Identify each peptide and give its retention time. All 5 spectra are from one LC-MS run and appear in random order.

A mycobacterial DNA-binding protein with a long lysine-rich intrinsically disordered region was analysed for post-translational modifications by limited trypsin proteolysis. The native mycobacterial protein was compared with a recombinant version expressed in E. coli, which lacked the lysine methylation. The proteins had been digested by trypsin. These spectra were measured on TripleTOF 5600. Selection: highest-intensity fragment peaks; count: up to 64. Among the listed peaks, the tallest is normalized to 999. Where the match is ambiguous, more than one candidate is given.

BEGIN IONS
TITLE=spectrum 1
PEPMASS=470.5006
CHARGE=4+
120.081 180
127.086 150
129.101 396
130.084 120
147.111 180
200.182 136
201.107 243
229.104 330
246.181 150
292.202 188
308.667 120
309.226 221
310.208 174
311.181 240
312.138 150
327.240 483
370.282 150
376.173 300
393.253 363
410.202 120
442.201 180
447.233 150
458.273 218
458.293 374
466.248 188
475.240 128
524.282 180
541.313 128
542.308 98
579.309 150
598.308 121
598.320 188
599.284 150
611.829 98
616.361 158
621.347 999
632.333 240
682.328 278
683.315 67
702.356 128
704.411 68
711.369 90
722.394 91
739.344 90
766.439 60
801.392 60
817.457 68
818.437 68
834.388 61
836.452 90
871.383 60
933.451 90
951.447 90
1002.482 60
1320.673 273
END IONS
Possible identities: {"KVVMTGPSKDNTPMFVK": "99%"}
Ion assignments: {"120.081": "F immonium", "129.101": "y1-H2O", "130.084": "y1-NH3", "147.111": "y1", "201.107": "PM-CO internal", "229.104": "PM internal", "246.181": "y2", "309.226": "b3-H2O", "310.208": "b3-NH3", "327.240": "b3", "376.173": "PMF internal", "393.253": "y3", "410.202": "y7-NH3++", "458.273": "b4", "466.248": "parent-NH3++++", "475.240": "PMFV internal", "524.282": "y4", "541.313": "b5-H2O", "542.308": "b5-NH3", "579.309": "b11++", "621.347": "y5", "632.333": "y11++", "702.356": "y13-H2O++", "711.369": "y13++", "722.394": "y6", "818.437": "y7-H2O", "933.451": "y8-H2O", "951.447": "y8", "1320.673": "y12"}
RT: 25.5 min

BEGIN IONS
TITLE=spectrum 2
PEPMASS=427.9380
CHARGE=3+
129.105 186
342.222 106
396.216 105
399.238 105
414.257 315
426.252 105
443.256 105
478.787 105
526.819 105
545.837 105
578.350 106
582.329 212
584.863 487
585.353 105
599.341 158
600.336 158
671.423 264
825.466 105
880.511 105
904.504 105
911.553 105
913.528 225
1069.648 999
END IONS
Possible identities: {"IVIERPAKSIR": "99%"}
Ion assignments: {"399.238": "IER internal", "478.787": "y8++", "526.819": "y9-NH3++", "545.837": "b10-NH3++", "584.863": "y10++", "671.423": "y6", "1069.648": "y9"}
RT: 18.9 min

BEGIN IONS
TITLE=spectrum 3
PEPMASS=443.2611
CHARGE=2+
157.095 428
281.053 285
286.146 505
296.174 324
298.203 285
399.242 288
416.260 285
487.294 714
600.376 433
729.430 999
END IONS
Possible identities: {"GVELAIQR": "99%"}
Ion assignments: {"157.095": "b2", "286.146": "y2-NH3", "399.242": "y3-NH3", "416.260": "y3", "487.294": "y4", "600.376": "y5", "729.430": "y6"}
RT: 25.4 min

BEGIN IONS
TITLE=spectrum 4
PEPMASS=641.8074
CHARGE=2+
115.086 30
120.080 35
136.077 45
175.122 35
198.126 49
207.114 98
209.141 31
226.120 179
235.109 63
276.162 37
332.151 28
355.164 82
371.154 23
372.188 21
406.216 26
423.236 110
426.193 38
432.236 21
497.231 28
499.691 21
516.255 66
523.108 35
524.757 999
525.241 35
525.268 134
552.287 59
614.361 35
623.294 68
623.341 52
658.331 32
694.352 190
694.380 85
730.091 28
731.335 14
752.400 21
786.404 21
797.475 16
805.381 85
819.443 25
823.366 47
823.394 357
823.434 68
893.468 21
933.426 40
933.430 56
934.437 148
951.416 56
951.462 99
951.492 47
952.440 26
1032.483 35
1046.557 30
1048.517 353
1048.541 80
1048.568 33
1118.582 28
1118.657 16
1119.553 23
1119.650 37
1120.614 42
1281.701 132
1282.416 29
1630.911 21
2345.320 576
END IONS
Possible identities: {"AYPQEAAEFTR": "99%"}
Ion assignments: {"120.080": "F immonium", "136.077": "Y immonium", "175.122": "y1", "198.126": "PQ-CO internal", "207.114": "a2", "226.120": "PQ internal", "235.109": "b2", "276.162": "y2", "355.164": "PQE internal", "406.216": "y3-NH3", "423.236": "y3", "524.757": "y9++", "552.287": "y4", "694.352": "y6", "731.335": "b7", "805.381": "y7-H2O", "823.394": "y7", "933.430": "y8-H2O", "934.437": "y8-NH3", "951.462": "y8", "1048.517": "y9"}
RT: 27.4 min

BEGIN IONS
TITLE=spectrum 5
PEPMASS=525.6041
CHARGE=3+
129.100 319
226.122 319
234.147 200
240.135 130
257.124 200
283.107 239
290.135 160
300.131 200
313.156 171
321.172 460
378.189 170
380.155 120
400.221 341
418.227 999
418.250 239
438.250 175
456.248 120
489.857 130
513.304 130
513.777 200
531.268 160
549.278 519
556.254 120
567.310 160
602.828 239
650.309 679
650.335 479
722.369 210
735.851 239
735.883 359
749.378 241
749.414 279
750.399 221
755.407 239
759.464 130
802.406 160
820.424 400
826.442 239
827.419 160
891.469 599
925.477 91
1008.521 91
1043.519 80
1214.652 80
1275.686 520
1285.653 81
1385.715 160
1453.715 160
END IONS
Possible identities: {"NGQAANKAAVTMPSSK": "99%"}
Ion assignments: {"234.147": "y2", "257.124": "GQA internal", "283.107": "b3-NH3", "300.131": "b3", "321.172": "y3", "378.189": "b8++", "400.221": "y4-H2O", "418.227": "y4", "513.777": "b11++", "531.268": "y5-H2O", "549.278": "y5", "556.254": "b6", "567.310": "y11++", "602.828": "y12++", "650.309": "y6", "722.369": "y15-NH3++", "749.378": "y7", "802.406": "y8-H2O", "820.424": "y8", "891.469": "y9", "925.477": "b10", "1008.521": "b11-H2O", "1275.686": "y13", "1385.715": "y14-H2O"}
RT: 16.3 min